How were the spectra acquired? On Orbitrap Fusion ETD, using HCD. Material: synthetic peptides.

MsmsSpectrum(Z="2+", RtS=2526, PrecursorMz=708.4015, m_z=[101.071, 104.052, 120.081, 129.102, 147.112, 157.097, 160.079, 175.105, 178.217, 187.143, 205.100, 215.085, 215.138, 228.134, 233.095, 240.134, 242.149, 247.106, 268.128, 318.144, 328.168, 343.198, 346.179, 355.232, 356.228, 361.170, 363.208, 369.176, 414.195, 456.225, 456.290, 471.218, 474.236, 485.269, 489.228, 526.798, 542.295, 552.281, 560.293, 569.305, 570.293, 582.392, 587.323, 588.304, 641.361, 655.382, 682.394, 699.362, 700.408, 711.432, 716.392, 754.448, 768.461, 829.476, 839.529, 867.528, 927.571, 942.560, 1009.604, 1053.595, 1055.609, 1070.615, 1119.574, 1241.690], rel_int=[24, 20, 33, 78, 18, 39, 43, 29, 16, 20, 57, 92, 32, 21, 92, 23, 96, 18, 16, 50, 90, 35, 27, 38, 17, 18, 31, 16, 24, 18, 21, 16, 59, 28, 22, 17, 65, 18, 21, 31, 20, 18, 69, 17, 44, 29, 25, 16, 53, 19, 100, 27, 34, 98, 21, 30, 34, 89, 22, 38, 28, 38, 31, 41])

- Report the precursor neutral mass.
  Taking the proton mass 1.00728 off the m/z and then multiplying by 2 gives 1414.788 Da.

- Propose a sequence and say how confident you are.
    MTLQLIKVQEGVG (99%)

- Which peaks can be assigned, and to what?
  175.105 is y2; 361.170 is y4; 489.228 is y5; 588.304 is y6; 716.392 is y7; 829.476 is y8; 942.560 is y9; 1070.615 is y10; 233.095 is b2; 346.179 is b3; 474.236 is b4; 587.323 is b5; 700.408 is b6; 927.571 is b8; 1055.609 is b9; 1241.690 is b11; 157.097 is y2-H2O; 471.218 is y5-H2O; 699.362 is y7-NH3; 1053.595 is y10-NH3; 215.085 is b2-H2O; 328.168 is b3-H2O; 456.225 is b4-H2O; 569.305 is b5-H2O; 570.293 is b5-NH3; 682.394 is b6-H2O; 205.100 is a2; 187.143 is internal-TL-CO; 215.138 is internal-TL; 228.134 is internal-VQ; 242.149 is internal-LQ; 343.198 is internal-TLQ; 355.232 is internal-LQL; 356.228 is internal-KVQ; 414.195 is internal-VQEG; 485.269 is internal-KVQE; 101.071 is immonium Q; 104.052 is immonium M

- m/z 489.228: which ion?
  At m/z 489.228: y5, corresponding to the last 5 residues (QEGVG), charge 1+.

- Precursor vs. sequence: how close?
  By calculation the m/z is 708.4000, which means an error of +2.2 ppm.

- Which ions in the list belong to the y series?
  y2, y4, y5, y6, y7, y8, y9 and y10.

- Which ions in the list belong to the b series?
  b2, b3, b4, b5, b6, b8, b9 and b11.